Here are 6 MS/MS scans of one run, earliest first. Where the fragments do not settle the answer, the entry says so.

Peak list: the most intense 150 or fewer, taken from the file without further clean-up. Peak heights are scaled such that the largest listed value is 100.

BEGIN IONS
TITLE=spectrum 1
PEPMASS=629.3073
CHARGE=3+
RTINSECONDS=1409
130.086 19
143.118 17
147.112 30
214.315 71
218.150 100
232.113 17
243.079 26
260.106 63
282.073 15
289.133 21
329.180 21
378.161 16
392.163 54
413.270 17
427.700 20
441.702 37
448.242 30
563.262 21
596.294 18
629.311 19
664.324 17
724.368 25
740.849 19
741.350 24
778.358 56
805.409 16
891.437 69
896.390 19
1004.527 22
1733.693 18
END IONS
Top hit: VC[+57.0215]KQDGGHLLNTDTE[+14.0157]GK (prob. 0.40); or VC[+57.0215]KQDGGHLLNTDTEGK[+14.0157] (prob. 0.20)
Interpreted peaks, assuming the first:
- y1-17, 130.086
- y1, 147.112
- a2, 232.113
- b2, 260.106
- internal C[+57.0215]K, 289.133
- y3-18, 329.180
- b8^2+, 441.702
- y4, 448.242
- y5, 563.262
- precursor^3+, 629.311
- y6, 664.324
- y14-18^2+, 740.849
- y14-17^2+, 741.350
- y7, 778.358
- y15-17^2+, 805.409
- y8, 891.437
- y9, 1004.527

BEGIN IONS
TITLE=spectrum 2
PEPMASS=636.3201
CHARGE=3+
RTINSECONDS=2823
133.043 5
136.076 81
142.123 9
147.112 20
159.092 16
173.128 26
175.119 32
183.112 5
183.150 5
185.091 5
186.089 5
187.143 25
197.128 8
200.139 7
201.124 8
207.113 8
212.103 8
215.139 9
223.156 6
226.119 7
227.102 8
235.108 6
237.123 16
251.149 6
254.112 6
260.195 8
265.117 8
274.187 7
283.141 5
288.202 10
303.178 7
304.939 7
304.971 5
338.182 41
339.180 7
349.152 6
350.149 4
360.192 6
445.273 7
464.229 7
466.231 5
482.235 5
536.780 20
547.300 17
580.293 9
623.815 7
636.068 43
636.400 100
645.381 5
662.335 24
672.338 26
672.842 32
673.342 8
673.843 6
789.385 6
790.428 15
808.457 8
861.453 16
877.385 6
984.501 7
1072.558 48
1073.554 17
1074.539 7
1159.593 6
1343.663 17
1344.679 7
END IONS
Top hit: ITYANPSSPNAKDMLGAR at M+1 (prob. 0.90); or ITYAN[+0.9840]PSSPNAKDMLGAR (prob. 0.10)
Interpreted peaks, assuming the first:
- Y immonium, 136.076
- y1, 175.119
- internal PS, 185.091
- internal AN, 186.089
- a2, 187.143
- b2-18, 197.128
- internal AK, 200.139
- internal YA-28, 207.113
- internal NP, 212.103
- b2, 215.139
- internal YA, 235.108
- internal TY-28, 237.123
- internal TY, 265.117
- internal ANP, 283.141
- y3, 303.178
- internal YAN, 349.152
- b3-18, 360.192
- y10^2+, 536.780
- y5, 547.300
- y11^2+, 580.293
- y12^2+, 623.815
- y6, 662.335
- y13^2+, 672.338
- y13^2+ isotope, 672.842
- y13^2+ 2nd isotope, 673.342
- y13^2+ 3rd isotope, 673.843
- y7, 790.428
- y8, 861.453
- y10, 1072.558
- y10 isotope, 1073.554
- y11, 1159.593
- y13, 1343.663

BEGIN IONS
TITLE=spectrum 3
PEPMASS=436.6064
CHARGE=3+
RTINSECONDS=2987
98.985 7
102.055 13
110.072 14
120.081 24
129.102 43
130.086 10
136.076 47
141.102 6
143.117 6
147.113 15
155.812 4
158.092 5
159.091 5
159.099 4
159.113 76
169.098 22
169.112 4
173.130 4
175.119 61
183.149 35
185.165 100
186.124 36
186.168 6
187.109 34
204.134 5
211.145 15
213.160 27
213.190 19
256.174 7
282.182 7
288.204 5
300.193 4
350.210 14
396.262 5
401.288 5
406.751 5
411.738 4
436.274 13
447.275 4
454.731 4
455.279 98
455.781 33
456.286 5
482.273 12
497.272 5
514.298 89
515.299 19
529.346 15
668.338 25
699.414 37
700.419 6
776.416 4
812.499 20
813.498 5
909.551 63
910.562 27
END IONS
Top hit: LVSVPLK[+57.0215]PIER (prob. 0.75)
Interpreted peaks:
- E immonium, 102.055
- y1-17, 158.092
- internal VS-28, 159.113
- internal VS-18, 169.098
- y1, 175.119
- internal PL-28, 183.149
- a2, 185.165
- a2 isotope, 186.168
- internal VS, 187.109
- internal PL, 211.145
- b2, 213.160
- b3-18, 282.182
- b3, 300.193
- y5^2+, 350.210
- internal PLK[+57.0215], 396.262
- y6^2+, 406.751
- y7^2+, 455.279
- y7^2+ isotope, 455.781
- y7^2+ 2nd isotope, 456.286
- y4-17, 497.272
- y4, 514.298
- y4 isotope, 515.299
- y5, 699.414
- y5 isotope, 700.419
- y6, 812.499
- y6 isotope, 813.498
- y7, 909.551
- y7 isotope, 910.562

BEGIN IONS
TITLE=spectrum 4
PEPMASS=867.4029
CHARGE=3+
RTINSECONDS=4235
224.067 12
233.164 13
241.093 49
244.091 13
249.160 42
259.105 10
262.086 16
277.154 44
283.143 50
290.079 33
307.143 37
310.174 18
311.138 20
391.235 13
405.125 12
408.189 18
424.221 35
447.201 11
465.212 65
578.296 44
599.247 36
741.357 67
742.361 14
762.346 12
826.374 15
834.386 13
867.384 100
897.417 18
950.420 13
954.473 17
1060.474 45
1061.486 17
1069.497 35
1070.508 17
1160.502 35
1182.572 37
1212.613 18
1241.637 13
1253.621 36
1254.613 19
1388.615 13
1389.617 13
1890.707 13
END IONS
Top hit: WEKTSSDDPNWALDNVYIGTC[+57.0215]K at M+1 (prob. 0.90)
Protein match: Reelin (DPMN_004902, A0A9D4RW06)
Protein positions: 768-789
Interpreted peaks:
- internal YI-28, 249.160
- internal TC[+57.0215], 262.086
- internal YI, 277.154
- y2, 307.143
- internal SSDD, 405.125
- y3, 408.189
- y4-18, 447.201
- y4, 465.212
- y5, 578.296
- y6, 741.357
- y6 isotope, 742.361
- y8, 954.473
- y9, 1069.497
- y9 isotope, 1070.508
- y10, 1182.572
- y11, 1253.621

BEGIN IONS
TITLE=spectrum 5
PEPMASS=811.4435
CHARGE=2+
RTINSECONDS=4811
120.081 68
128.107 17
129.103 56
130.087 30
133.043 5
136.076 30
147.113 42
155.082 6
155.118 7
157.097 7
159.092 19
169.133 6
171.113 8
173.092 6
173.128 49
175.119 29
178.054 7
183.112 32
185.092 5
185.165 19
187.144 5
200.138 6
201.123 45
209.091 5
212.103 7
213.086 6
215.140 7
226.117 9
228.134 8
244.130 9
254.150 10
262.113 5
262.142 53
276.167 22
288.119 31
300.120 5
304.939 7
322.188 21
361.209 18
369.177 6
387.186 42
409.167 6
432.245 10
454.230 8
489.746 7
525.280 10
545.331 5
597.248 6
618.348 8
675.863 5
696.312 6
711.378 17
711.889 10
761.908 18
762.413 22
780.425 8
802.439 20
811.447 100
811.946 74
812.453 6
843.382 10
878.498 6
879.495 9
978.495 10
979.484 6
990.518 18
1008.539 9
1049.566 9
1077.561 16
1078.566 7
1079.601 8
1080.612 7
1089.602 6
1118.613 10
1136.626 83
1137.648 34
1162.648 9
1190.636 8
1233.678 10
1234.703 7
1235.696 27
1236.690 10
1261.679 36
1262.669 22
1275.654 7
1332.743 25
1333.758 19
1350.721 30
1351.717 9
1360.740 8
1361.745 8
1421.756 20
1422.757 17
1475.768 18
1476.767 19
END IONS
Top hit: no reliable match

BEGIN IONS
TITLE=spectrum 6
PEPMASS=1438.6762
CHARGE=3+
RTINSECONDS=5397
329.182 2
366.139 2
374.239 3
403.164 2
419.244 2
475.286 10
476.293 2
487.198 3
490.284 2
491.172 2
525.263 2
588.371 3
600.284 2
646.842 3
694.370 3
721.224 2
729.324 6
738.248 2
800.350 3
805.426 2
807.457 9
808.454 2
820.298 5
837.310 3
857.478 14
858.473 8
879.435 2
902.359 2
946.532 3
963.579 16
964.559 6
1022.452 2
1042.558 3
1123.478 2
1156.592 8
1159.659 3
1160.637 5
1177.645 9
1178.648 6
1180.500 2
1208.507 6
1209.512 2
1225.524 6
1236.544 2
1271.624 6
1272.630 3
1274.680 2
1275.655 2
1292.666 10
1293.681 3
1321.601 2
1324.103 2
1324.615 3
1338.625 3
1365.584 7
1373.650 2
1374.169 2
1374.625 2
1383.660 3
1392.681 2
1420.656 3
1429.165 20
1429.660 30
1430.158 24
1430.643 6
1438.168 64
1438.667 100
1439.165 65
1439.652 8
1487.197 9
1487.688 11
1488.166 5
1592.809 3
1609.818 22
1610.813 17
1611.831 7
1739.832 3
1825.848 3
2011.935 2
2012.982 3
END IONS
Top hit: C[+57.0215]ADNNYVFQLIPASAC[+57.0215]IEAYC[+57.0215]LEPLQDNGQGPDITNLK at M+2 (prob. 0.90)
Protein match: VWFD domain-containing protein (DPMN_056666, A0A9D4HTT9)
Protein positions: 118-155
Interpreted peaks:
- internal ITN, 329.182
- y3, 374.239
- internal C[+57.0215]IE, 403.164
- y4, 475.286
- y4 isotope, 476.293
- internal PASAC[+57.0215], 487.198
- y5, 588.371
- internal PASAC[+57.0215]I, 600.284
- b6-17, 721.224
- b6, 738.248
- y15^2+, 805.426
- b7-17, 820.298
- b7, 837.310
- y8, 857.478
- y10, 1042.558
- y11, 1156.592
- b10-17, 1208.507
- b10-17 isotope, 1209.512
- b10, 1225.524
- y12, 1271.624
- y12 isotope, 1272.630
- b11-17, 1321.601
- b11, 1338.625
- y15-17, 1592.809
- y15, 1609.818
- y15 isotope, 1610.813
- y18, 2011.935

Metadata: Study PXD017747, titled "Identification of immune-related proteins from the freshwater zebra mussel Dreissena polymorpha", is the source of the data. The sample material stems from Dreissena polymorpha. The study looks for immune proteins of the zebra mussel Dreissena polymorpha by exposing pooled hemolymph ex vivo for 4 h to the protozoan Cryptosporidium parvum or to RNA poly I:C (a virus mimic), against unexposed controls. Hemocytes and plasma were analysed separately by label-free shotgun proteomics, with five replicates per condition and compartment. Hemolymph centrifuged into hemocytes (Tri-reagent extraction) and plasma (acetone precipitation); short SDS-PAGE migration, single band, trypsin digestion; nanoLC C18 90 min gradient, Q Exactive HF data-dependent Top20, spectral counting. Proteins were subjected to digestion with trypsin. Acquired on Q Exactive HF.